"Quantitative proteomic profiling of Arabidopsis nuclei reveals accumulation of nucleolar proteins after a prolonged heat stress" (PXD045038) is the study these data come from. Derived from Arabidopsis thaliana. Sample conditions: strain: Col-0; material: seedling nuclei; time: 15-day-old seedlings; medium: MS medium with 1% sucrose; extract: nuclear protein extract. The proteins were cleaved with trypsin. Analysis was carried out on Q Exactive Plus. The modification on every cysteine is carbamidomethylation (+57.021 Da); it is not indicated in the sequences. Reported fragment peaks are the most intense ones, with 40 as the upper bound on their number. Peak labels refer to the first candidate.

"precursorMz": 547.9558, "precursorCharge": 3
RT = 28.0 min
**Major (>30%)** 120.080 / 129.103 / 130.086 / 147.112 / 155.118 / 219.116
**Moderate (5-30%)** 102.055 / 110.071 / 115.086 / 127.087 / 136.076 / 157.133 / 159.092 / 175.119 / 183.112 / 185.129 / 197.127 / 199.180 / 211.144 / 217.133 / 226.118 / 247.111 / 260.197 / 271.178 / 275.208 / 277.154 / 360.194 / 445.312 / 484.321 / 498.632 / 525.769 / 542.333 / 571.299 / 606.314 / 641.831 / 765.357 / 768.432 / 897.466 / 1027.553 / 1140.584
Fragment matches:
mz,ion
147.11,y1 +K
260.20,y2 +L
897.47,y7
1140.58,y10 +SGV
606.31,y11++ +A
641.83,y12++ +A
247.11,b2 +M(+15.99)V
360.19,b3 +L
129.10,y1-H2O
130.09,y1-NH3
183.11,b2-CH4SO
219.12,a2
157.13,internal-LA-CO
185.13,internal-LA
102.06,imm. E
110.07,imm. H
Putative peptide: M(+15.99)VLAASGVEHEELLK
Conf.: secure, 98%
Other possibilities: none close
Modified residues: oxidation on M1
Molecular formula: C71H120N18O24S
Calculated monoisotopic mass: 1640.8444 Da
Matched intensity: 57%
Backbone bonds with an ion: 7 of 14
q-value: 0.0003
Precursor neutral mass: 1640.846 Da
Order not fixed by the main ion series: M1-V2, S6-V8, E9-L13